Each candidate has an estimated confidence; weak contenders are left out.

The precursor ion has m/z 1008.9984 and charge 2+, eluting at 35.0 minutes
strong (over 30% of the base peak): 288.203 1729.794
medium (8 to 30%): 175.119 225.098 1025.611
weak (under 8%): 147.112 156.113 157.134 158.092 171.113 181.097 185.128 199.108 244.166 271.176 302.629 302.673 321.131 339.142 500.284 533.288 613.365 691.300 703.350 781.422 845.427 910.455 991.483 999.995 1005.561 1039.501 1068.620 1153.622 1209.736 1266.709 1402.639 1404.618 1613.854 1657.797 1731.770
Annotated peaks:
158.092: y1-NH3
171.113: a2
175.119: y1
181.097: b2-H2O
199.108: b2
271.176: y2-NH3
288.203: y2
500.284: y4
613.365: y5
691.300: b6
845.427: y14++
999.995: precursor-H2O++
1068.620: y9
1404.618: b12
1729.794: b15
Candidate: PTESFEEEGLERIPDLR - 99%
Modifications: none
Molecular formula: C87H137N23O32
Calculated monoisotopic mass: 2015.9800 Da
Intensity explained: 68%
Observed mass: 2015.982 Da

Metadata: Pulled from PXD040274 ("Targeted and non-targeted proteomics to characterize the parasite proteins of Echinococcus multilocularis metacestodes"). Derived from Echinococcus multilocularis. Protease for the digest: trypsin. Dissociation method: HCD.